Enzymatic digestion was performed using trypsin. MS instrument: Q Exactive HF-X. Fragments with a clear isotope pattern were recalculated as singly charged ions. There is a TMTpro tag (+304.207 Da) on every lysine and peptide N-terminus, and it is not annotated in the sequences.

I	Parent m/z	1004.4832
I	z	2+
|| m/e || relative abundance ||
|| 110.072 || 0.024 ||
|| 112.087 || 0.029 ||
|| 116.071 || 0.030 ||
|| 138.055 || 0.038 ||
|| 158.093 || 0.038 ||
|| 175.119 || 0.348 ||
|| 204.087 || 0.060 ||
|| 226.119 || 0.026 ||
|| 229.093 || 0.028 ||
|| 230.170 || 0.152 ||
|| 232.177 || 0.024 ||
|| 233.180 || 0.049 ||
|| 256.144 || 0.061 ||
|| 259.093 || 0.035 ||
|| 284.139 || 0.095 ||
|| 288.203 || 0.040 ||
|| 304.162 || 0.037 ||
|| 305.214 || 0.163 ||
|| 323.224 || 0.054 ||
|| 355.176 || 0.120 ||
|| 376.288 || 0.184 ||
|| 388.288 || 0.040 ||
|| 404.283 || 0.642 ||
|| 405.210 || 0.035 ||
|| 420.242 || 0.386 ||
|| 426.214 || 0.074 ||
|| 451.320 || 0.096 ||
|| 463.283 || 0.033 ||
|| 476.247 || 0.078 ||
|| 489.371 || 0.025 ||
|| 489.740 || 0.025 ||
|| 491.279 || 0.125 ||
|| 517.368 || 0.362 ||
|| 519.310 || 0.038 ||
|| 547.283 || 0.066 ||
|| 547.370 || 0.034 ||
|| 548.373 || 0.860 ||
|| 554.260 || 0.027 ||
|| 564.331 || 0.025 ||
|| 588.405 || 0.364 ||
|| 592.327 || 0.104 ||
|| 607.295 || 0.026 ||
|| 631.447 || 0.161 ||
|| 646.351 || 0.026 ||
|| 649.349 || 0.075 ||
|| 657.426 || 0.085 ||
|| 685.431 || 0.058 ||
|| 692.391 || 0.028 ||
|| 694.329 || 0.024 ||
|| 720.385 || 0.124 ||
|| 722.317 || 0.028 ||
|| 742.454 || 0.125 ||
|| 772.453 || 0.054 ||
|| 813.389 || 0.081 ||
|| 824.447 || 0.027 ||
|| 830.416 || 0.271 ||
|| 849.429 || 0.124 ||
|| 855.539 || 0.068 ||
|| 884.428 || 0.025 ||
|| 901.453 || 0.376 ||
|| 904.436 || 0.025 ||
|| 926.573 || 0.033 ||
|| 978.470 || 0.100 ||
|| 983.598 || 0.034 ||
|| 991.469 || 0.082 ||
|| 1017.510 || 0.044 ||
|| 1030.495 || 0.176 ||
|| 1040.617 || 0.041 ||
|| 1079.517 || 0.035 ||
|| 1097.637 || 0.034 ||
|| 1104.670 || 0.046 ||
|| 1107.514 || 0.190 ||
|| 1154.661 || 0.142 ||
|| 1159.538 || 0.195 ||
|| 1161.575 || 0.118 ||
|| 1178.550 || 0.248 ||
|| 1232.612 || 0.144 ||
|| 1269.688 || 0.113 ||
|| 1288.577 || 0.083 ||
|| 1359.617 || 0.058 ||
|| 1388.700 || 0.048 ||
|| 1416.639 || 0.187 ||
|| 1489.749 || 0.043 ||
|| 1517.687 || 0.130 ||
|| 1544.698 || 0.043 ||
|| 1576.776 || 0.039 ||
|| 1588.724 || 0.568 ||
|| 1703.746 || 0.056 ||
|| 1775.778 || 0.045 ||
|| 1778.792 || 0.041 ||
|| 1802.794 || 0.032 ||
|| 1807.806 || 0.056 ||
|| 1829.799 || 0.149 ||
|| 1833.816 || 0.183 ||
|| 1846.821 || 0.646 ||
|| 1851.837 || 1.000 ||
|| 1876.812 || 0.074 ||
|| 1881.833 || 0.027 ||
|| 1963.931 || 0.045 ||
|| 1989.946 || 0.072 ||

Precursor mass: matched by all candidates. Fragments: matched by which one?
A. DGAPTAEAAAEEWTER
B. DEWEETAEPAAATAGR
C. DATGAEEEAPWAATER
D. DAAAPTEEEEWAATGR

DATGAEEEAPWAATER, choice C. Looking at matched b and y ions, we get 7 for A, 4 for B, 23 for C and 6 for D.

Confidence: very strong, 99%
Peaks accounted for: 1588.724 (y15); 420.242 (b1); 901.453 (y8); 175.119 (y1); 830.416 (y7); 1178.550 (b9); 1159.538 (y10); 1107.514 (b8); 1416.639 (y13); 1030.495 (y9); 305.214 (tag ion); 1517.687 (y14); 491.279 (b2); 720.385 (b5); 849.429 (b6); 355.176 (int. APW); 592.327 (b3); 978.470 (b7); 1288.577 (y11); 813.389 (y7-NH3); 476.247 (y4); 649.349 (b4); 426.214 (int. APWA); 547.283 (y5); 1359.617 (y12); 158.093 (y1-NH3); 304.162 (y2); 405.210 (y3); 1079.517 (a8); 463.283 (a2); 112.087 (imm(R-NH3)); 692.391 (a5); 884.428 (y8-NH3); 564.331 (a3)